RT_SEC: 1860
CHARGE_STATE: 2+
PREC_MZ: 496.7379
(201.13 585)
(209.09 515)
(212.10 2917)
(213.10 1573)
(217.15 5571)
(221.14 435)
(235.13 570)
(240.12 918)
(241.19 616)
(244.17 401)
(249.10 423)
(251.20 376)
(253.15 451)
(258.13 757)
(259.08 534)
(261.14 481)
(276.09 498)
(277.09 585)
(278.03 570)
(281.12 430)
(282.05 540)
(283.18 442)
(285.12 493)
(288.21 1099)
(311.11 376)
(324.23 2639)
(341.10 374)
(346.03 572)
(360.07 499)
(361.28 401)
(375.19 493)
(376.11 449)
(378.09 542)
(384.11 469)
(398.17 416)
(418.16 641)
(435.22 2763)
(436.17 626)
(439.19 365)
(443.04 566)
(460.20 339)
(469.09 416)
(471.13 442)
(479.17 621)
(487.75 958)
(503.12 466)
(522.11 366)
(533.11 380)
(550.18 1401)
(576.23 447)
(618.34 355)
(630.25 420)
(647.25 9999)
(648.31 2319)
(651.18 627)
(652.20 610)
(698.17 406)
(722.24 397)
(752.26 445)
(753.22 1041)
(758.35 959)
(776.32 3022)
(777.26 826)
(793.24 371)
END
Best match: SEEPDFIR (0.99)
Modified residues: none; Theoretical neutral mass: 991.4611 Da; Precursor mass error: +0.2 ppm; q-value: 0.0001; From protein: ESX secretion system protein YukB (yukB, C0SPA7); Residues: 801-808
Labelled peaks:
b2	217.15
y2	288.21
y5 2+	324.23
b3	346.03
y3-NH3	418.16
y3	435.22
y3 iso1	436.17
b4	443.04
p-H2O 2+	487.75
y4	550.18
y5-NH3	630.25
y5	647.25
y5 iso1	648.31
y6-H2O	758.35
y6	776.32
y6 iso1	777.26

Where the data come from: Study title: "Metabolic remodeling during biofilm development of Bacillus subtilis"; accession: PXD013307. Sampled organism(s): Bacillus subtilis subsp. subtilis NCIB 3610 = ATCC 6051 = DSM 10. Sample details: strain: NCIB 3610; material: pellicle biofilm cells; time: 32 h. The digestion used trypsin. Frag. method: HCD. MS2 resolution: low (0.5 m/z tolerance).